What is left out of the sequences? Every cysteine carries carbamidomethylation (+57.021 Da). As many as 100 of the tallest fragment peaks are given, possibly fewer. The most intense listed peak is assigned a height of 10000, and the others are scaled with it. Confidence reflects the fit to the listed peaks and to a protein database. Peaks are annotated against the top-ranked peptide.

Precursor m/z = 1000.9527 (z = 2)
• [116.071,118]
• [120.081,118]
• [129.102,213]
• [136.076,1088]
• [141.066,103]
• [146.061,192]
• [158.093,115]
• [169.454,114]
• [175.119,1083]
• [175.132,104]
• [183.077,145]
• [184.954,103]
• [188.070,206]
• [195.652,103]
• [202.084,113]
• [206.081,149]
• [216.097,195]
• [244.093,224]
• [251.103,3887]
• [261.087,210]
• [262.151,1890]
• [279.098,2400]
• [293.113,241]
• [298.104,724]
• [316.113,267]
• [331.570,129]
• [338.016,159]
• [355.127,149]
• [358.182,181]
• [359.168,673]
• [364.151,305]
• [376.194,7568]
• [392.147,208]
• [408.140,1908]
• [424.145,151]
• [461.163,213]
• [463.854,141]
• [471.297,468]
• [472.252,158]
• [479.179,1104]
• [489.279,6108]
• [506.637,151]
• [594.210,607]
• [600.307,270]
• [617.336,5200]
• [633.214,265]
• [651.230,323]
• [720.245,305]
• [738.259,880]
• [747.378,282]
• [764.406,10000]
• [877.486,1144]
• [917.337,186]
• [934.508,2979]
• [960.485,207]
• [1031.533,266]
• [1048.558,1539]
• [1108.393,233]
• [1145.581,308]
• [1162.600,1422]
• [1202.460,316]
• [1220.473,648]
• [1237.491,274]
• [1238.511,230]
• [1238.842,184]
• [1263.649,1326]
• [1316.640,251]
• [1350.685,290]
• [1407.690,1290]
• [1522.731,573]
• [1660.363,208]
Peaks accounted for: y6+ at 764.41 | y3+ at 376.19 | y4+ at 489.28 | y5+ at 617.34 | a2+ at 251.10 | y8+ at 934.51 | b2+ at 279.10 | b3+ at 408.14 | y2+ at 262.15 | y9+ at 1048.56 | y10+ at 1162.60 | y11+ at 1263.65 | y13+ at 1407.69 | y7+ at 877.49 | b4+ at 479.18 | Y immonium at 136.08 | y1+ at 175.12 | b7+ at 738.26 | internal EAD-H2O at 298.10 | y3-NH3+ at 359.17 | b12-NH3+ at 1220.47 | b5+ at 594.21 | y14+ at 1522.73 | b6+ at 651.23 | y10-NH3+ at 1145.58 | internal YEA at 364.15 | b7-H2O+ at 720.25 | y12+ at 1350.69 | y6-NH3+ at 747.38 | b12+ at 1237.49 | y5-NH3+ at 600.31 | internal EAD at 316.11 | y9-NH3+ at 1031.53 | b6-H2O+ at 633.21 | internal YE at 293.11 | internal ADG at 244.09 | b4-H2O+ at 461.16 | b2-H2O+ at 261.09 | internal TN at 216.10 | y3-H2O+ at 358.18 | y4-NH3+ at 472.25 | F immonium at 120.08 | y1-NH3+ at 158.09 | internal NS at 202.08
Top candidate: DYEADGSTNNGIFQINSR
Confidence: 99%
Lower-ranked matches: none close
Elemental formula: C83H125N25O33
Monoisotopic mass: 1999.8872 Da
Explained intensity: 93%
Backbone bonds with an ion: 16 of 17
Protein match: Sperm acrosome membrane-associated protein 3 (SPACA3, Q8IXA5)
Protein positions: 131-148
Organism: Homo sapiens
Precursor neutral mass: 1999.891 Da
Order not fixed by the main ion series: D1-Y2

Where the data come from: Taxonomy: Homo sapiens. Tandem mass spectra were obtained by HCD.